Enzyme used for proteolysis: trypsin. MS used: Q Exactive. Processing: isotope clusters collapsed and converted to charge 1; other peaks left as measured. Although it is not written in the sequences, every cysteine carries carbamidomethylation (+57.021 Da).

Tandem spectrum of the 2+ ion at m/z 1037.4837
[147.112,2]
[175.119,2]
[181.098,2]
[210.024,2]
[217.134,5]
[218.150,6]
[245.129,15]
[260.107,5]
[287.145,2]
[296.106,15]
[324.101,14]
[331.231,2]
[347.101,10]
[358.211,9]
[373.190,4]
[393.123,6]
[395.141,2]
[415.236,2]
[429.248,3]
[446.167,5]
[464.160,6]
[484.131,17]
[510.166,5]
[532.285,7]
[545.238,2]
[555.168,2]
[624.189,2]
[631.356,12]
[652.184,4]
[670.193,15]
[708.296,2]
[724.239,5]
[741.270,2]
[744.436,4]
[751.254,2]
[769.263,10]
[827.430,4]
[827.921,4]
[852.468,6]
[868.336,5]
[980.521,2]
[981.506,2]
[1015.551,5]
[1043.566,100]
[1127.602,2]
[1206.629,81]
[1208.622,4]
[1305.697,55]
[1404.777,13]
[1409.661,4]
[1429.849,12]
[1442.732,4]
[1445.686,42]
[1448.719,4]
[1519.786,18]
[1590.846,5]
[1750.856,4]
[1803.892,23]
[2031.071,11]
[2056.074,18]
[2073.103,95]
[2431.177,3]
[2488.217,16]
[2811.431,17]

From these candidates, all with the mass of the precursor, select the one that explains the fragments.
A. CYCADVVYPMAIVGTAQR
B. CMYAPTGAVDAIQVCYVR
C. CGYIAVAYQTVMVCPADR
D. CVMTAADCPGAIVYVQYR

CYCADVVYPMAIVGTAQR, listed as A.

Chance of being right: 99%
Peak identities: 175.12 -> y1, 296.11 -> a2, 324.10 -> b2, 347.10 -> internal-CAD, 395.14 -> internal-YCA, 415.24 -> internal-MAIV, 446.17 -> internal-CADV, 484.13 -> b3, 510.17 -> internal-YCAD, 532.29 -> y5, 555.17 -> b4, 631.36 -> y6, 652.18 -> b5-H2O, 670.19 -> b5, 741.27 -> a6, 744.44 -> y7, 751.25 -> b6-H2O, 769.26 -> b6, 868.34 -> b7, 1043.57 -> y10, 1206.63 -> y11, 1305.70 -> y12, 1404.78 -> y13, 1519.79 -> y14, 1590.85 -> y15, 1750.86 -> y16